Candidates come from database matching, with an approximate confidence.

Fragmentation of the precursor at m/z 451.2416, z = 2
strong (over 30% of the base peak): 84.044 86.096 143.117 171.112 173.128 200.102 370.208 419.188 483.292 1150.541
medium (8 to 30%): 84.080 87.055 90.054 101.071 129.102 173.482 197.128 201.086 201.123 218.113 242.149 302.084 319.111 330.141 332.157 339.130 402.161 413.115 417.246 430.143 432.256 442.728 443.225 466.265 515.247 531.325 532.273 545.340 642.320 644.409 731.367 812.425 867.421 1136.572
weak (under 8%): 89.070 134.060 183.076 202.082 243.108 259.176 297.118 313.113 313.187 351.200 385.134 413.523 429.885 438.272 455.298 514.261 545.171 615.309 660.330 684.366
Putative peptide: GLAQISNQA, probability 99%
Explained intensity: 63% | Backbone bonds with an ion: 7 of 8 | Measured neutral mass: 900.469 Da
Fragment annotation:
a2: 143.117
imm L/I: 86.096
y2-H2O: 200.102
b2: 171.112
internal-IS-CO: 173.128
imm Q-NH3: 84.044
b5: 483.292
b4: 370.208
y4: 419.188
y5: 532.273
imm Q: 101.071
b3: 242.149
b8: 812.425
y2-NH3: 201.086
y4-NH3: 402.161
b5-NH3: 466.265
internal-QISN: 443.225
y5-NH3: 515.247
y2: 218.113
y1: 90.054
imm N: 87.055
p-NH3 2+: 442.728
internal-IS: 201.123
y7: 731.367
internal-SNQ: 330.141
y6-H2O: 642.320
y3: 332.157
a5: 455.298
y6: 660.330
internal-NQ: 243.108
internal-SN: 202.082
b7: 684.366
internal-LAQ: 313.187
y5-H2O: 514.261

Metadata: The specimen is from Homo sapiens. Conditions of this sample: run type: fraction series; strain: SK-N-MC expressing HLA-A*02:01; material: cells; health: Ewing sarcoma; treatment: untreated; extract: HLA class I peptides (bb7.2 immunoprecipitation); fraction: 2. The workflow contained no protease digestion step. Measured on Orbitrap Fusion.